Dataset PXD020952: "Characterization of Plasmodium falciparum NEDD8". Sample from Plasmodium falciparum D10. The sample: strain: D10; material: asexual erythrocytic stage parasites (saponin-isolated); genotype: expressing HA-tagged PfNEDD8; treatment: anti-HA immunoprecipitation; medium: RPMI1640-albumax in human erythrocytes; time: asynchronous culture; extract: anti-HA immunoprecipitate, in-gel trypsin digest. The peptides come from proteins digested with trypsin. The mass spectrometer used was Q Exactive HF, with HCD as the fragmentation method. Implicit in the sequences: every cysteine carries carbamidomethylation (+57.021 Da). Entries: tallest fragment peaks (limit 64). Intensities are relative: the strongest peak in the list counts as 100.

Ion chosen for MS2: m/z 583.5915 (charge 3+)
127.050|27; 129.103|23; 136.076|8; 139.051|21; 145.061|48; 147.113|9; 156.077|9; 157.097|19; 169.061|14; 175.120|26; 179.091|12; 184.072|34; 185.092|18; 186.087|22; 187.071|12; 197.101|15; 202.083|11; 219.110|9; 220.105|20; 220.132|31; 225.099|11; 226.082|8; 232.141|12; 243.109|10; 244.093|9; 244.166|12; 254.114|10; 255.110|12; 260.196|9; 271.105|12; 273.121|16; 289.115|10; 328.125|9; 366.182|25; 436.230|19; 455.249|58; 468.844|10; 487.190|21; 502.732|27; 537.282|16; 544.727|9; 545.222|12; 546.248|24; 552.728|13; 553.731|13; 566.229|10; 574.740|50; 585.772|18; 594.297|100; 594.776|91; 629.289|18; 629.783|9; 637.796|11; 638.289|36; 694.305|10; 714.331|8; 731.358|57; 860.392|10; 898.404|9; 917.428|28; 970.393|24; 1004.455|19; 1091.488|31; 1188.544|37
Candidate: GSGSGQSPSSGQ(+0.98)HGTGFGR (secure, 98%)
Mods: deamidation on Q12; Calculated mass: 1747.7510 Da; Mass error: +1.0 ppm; Explained intensity: 63%; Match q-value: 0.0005; Source protein: Hornerin (HRNR, Q86YZ3); Neutral mass: 1747.753 Da
Peak assignments: 594.297 (y6) | 594.776 (y12²⁺) | 731.358 (y7) | 145.061 (b2) | 1188.544 (y12) | 638.289 (y13²⁺) | 184.072 (b3-H2O) | 1091.488 (y11) | 917.428 (y9) | 502.732 (y10²⁺) | 127.050 (b2-H2O) | 175.120 (y1) | 366.182 (y7²⁺) | 546.248 (y11²⁺) | 186.087 (internal-GQ) | 1004.455 (y10) | 157.097 (internal-SP-CO) | 436.230 (y4) | 185.092 (internal-SP) | 585.772 (y12-H2O²⁺) | 629.289 (y13-H2O²⁺) | 537.282 (y5) | 273.121 (internal-SGQ) | 187.071 (internal-GQ(+0.98)) | 271.105 (b4-H2O) | 255.110 (internal-SGQ-H2O) | 232.141 (y2) | 202.083 (b3) | 289.115 (b4) | 629.783 (y13-NH3²⁺) | 328.125 (b5-H2O) | 714.331 (y7-NH3)